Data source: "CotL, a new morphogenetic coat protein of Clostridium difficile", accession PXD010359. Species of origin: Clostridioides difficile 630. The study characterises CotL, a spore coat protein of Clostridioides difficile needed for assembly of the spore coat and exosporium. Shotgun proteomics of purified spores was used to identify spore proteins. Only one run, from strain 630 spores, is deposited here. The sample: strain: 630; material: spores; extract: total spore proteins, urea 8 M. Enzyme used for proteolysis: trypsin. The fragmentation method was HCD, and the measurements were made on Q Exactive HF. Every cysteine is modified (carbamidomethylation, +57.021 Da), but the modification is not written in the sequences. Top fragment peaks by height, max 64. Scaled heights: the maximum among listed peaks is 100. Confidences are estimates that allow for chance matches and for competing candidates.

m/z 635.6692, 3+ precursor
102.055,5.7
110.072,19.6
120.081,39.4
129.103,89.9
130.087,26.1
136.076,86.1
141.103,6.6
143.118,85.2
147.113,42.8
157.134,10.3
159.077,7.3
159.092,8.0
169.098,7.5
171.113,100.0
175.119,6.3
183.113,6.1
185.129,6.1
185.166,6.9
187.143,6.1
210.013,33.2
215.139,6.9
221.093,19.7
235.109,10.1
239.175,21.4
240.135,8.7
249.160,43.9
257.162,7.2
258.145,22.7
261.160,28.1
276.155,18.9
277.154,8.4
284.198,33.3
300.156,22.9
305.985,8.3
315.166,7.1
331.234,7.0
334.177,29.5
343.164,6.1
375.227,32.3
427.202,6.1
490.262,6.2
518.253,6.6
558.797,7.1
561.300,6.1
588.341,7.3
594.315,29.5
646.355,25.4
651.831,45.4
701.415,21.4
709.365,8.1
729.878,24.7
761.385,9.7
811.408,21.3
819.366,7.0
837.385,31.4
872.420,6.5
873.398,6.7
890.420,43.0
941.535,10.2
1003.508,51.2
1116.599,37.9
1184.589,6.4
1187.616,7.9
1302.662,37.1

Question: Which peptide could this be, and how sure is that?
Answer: VALYGVDALIEDKNEQK
Est. probability: 0.99

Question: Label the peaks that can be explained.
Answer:
171.113,b(2)
129.103,y(1)-H2O
136.076,imm. Y
143.118,a(2)
1003.508,y(8)
651.831,y(11)(2+)
249.160,internal LY-CO
890.420,y(7)
147.113,y(1)
1116.599,y(9)
1302.662,y(11)
284.198,b(3)
594.315,y(10)(2+)
334.177,internal LYG
130.087,y(1)-NH3
646.355,y(5)
729.878,y(13)(2+)
300.156,internal DAL
258.145,y(2)-NH3
811.408,y(14)(2+)
221.093,internal YG
157.134,internal AL-CO
761.385,y(6)
277.154,internal LY
1187.616,y(10)
257.162,y(2)-H2O
558.797,y(9)(2+)
315.166,y(5)-NH3(2+)
873.398,y(7)-NH3
518.253,y(4)
872.420,y(7)-H2O
343.164,internal GVDA
185.129,internal AL
102.055,imm. E

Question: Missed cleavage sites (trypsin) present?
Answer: Cleavage was missed after K13, for a total of 1.

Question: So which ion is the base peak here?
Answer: The peak at m/z 171.113 comes from b(2), that is, the first 2 residues (VA), charge 1+.